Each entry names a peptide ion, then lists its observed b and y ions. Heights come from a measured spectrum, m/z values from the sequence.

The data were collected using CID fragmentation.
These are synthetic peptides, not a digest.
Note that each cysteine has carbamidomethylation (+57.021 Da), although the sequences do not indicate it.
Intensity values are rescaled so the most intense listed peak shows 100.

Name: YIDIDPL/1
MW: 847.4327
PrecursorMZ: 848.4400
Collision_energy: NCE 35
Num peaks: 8
277.155 6 b2
344.182 11 y3
392.182 17 b3
457.266 2 y4
505.266 13 b4
572.293 2 y5
620.293 100 b5
717.345 3 b6

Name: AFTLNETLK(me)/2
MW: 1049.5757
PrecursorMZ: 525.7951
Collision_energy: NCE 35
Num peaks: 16
161.128 3 y1
219.113 27 b2
274.213 6 y2
320.160 18 b3
375.260 5 y3
416.742 25 y7(2+)
433.245 9 b4
490.277 6 y8(2+)
504.303 10 y4
547.287 3 b5
618.346 41 y5
676.330 2 b6
731.430 23 y6
777.378 2 b7
832.477 100 y7
890.462 4 b8

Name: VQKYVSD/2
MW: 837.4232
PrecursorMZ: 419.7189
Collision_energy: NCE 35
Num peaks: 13
134.045 5 y1
221.077 24 y2
228.134 32 b2
320.145 2 y3
353.200 9 b6(2+)
356.229 2 b3
370.185 10 y6(2+)
483.209 5 y4
519.293 3 b4
611.304 100 y5
618.361 20 b5
705.393 8 b6
739.362 19 y6

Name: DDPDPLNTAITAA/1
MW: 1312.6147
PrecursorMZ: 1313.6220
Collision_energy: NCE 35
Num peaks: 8
767.321 3 b7
868.368 6 b8
871.488 10 y9
939.405 21 b9
1052.490 76 b10
1083.568 13 y11
1153.537 42 b11
1224.574 100 b12

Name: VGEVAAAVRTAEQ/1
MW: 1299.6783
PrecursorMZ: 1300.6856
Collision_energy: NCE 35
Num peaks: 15
527.282 1 b6
598.320 5 b7
604.305 2 y5
697.388 3 b8
703.373 1 y6
774.410 2 y7
845.448 3 y8
853.489 12 b9
916.485 3 y9
954.537 4 b10
1015.553 44 y10
1025.574 8 b11
1144.596 3 y11
1154.616 100 b12
1201.617 1 y12

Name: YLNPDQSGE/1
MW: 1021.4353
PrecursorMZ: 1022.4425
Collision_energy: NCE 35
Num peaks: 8
420.173 2 y4
535.199 1 y5
603.277 4 b5
632.252 100 y6
731.336 22 b6
746.295 49 y7
818.368 26 b7
875.389 15 b8

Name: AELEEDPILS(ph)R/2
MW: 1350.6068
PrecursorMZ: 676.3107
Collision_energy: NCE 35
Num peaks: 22
201.087 5 b2
314.171 13 b3
333.173 1 y5(2+)
342.117 13 y2
390.686 1 y6(2+)
443.214 23 b4
455.201 7 y3
519.729 3 y8(2+)
568.285 11 y4
572.256 26 b5
576.271 100 y9(2+)
640.792 9 y10(2+)
665.338 55 y5
687.283 19 b6
780.365 53 y6
784.336 1 b7
897.420 15 b8
909.408 20 y7
1010.504 20 b9
1038.450 21 y8
1151.534 13 y9
1177.502 1 b10

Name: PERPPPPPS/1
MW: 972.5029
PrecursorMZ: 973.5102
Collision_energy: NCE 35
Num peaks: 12
300.155 22 y3
383.204 45 b3
397.208 81 y4
480.257 5 b4
494.261 36 y5
577.309 3 b5
591.314 100 y6
674.362 2 b6
747.415 39 y7
771.415 18 b7
868.468 38 b8
876.457 4 y8

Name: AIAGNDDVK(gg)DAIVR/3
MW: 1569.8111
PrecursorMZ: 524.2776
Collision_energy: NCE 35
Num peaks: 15
185.128 4 b2
274.187 1 y2
387.271 3 y3
408.240 3 y6(2+)
458.309 3 y4
499.749 1 b9(2+)
515.288 2 y8(2+)
557.262 1 b10(2+)
573.336 4 y5
592.781 1 b11(2+)
629.823 1 y10(2+)
657.284 1 b7
658.334 10 y11(2+)
693.852 100 y12(2+)
756.352 1 b8

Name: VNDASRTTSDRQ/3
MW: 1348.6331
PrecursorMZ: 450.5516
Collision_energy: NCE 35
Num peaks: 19
147.076 4 y1
214.119 13 b2
303.178 11 y2
322.162 3 b6(2+)
329.146 6 b3
354.170 5 y6(2+)
372.685 33 b7(2+)
400.183 5 b4
418.204 1 y3
423.209 2 b8(2+)
432.220 57 y7(2+)
475.736 36 y8(2+)
505.237 12 y4
511.255 27 y9(2+)
524.239 3 b10(2+)
568.768 100 y10(2+)
602.289 17 b11(2+)
625.790 74 y11(2+)
707.332 2 y6

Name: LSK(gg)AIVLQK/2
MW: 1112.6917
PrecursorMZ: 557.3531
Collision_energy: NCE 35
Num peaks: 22
201.123 3 b2
244.166 2 y4(2+)
257.653 14 b4(2+)
275.171 14 y2
314.195 6 b5(2+)
336.226 1 y6(2+)
388.255 46 y3
420.271 3 b7(2+)
443.261 35 b3
457.295 100 y7(2+)
484.300 5 b8(2+)
487.324 55 y4
500.811 74 y8(2+)
514.298 24 b4
600.408 29 y5
627.382 33 b5
671.445 74 y6
726.451 30 b6
839.535 24 b7
913.583 12 y7
967.594 30 b8
1000.615 4 y8

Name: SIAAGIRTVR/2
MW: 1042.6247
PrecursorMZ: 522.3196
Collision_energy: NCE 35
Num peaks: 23
175.119 42 y1
201.123 34 b2
272.160 26 b3
274.187 6 y2
322.714 2 y5(2+)
335.206 2 b7(2+)
343.198 5 b4
351.224 7 y6(2+)
375.235 20 y3
386.743 27 y7(2+)
400.219 6 b5
422.262 26 y8(2+)
435.264 2 b9(2+)
478.804 9 y9(2+)
513.303 100 b6
531.336 3 y4
644.420 3 y5
669.404 15 b7
701.442 10 y6
770.452 9 b8
772.479 6 y7
843.516 11 y8
869.520 51 b9